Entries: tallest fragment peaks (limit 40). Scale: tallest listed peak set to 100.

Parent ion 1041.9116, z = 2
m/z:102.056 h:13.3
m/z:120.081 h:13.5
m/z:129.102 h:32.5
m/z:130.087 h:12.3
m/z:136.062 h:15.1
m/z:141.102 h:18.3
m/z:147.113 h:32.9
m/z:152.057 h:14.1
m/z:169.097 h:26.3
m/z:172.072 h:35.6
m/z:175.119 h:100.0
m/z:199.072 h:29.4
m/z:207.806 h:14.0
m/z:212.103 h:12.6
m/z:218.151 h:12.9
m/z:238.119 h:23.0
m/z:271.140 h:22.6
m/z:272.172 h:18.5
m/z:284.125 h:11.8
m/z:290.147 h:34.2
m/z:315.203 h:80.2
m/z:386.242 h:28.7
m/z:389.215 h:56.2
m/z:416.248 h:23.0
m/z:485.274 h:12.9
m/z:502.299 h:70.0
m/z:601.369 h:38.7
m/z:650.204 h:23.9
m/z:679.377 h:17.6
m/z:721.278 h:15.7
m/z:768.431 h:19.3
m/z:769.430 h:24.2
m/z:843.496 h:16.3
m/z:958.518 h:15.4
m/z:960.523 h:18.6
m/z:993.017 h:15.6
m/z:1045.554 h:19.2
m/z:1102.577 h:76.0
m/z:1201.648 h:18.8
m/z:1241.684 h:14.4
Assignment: ES[Phospho]ESS[Phospho]SDVGSDEIVIVDR (confidence 0.20); or ES[Phospho]ESSS[Phospho]DVGSDEIVIVDR (confidence 0.20); or ESES[Phospho]S[Phospho]SDVGSDEIVIVDR (confidence 0.20); or ESES[Phospho]SS[Phospho]DVGSDEIVIVDR (confidence 0.10); or something else (confidence 0.30)
The fragments leave the site open.
Observed mass: 2081.809 Da
Ions assigned under the best match: a1+ 102.056, y1+ 175.119, b2-H3PO4+ 199.072, y2+ 290.147, y3+ 389.215, y4-NH3+ 485.274, y4+ 502.299, y5+ 601.369, y7+ 843.496, y8+ 958.518, y9+ 1045.554, y10+ 1102.577, y11+ 1201.648

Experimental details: Sample from Neurospora crassa. Sample conditions: strain: FGSC 2489; genotype: wild type; medium: Vogel's salts, pre-grown on 2% sucrose; treatment: no carbon; time: 1 hour; extract: IMAC phosphopeptide enrichment. Instrument of acquisition: Q Exactive.